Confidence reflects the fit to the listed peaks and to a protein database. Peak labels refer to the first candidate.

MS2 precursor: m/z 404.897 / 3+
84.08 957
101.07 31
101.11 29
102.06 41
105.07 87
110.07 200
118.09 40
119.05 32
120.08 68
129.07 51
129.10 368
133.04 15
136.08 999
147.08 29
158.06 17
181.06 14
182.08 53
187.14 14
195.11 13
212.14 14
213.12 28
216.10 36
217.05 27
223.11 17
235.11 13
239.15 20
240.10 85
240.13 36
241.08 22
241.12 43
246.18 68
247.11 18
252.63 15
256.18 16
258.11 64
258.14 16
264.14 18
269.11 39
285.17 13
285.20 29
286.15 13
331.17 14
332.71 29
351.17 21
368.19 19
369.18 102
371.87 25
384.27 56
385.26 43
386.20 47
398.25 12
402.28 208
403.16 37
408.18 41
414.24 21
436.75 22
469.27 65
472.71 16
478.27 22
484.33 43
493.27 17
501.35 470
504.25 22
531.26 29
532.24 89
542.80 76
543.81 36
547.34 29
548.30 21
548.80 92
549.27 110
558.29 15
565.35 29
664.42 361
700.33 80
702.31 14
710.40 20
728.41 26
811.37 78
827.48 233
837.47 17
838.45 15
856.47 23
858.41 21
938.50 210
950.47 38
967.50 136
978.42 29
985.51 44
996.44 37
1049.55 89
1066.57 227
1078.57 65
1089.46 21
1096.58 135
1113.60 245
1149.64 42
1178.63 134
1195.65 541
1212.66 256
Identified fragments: 84.08: immonium K-NH3 | 101.07: immonium Q | 101.11: a1 | 102.06: immonium E | 118.09: y1 | 136.08: immonium Y | 240.10: EQ-H2O internal | 240.13: b2-H2O | 241.12: b2-NH3 | 246.18: y2 | 256.18: VR internal | 258.11: EQ internal | 258.14: b2 | 285.20: RK internal | 332.71: y5++ | 368.19: b3-H2O | 369.18: b3-NH3 | 384.27: y3-H2O | 385.26: y3-NH3 | 386.20: b3 | 402.28: y3 | 414.24: y6++ | 478.27: y7++ | 484.33: y4-NH3 | 501.35: y4 | 531.26: b4-H2O | 532.24: b4-NH3 | 542.80: y8++ | 547.34: YVRK internal | 548.30: b8++ | 549.27: b4 | 664.42: y5 | 827.48: y6 | 938.50: y7-NH3 | 950.47: b7-NH3 | 967.50: b7 | 1066.57: y8-H2O | 1078.57: b8-NH3
Top candidate: KEQYYVRKV (very strong)
Monoisotopic mass: 1211.6663 Da | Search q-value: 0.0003 | Protein: Protein bicaudal D homolog 2 (BICD2, Q8TD16) | Measured neutral mass: 1211.669 Da

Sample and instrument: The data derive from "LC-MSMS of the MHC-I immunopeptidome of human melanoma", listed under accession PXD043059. The biological material was derived from Homo sapiens. Sample details: extract: MHC class I immunoprecipitated peptides. Digestion: none; peptides measured without protease treatment. Instrument used: orbitrap.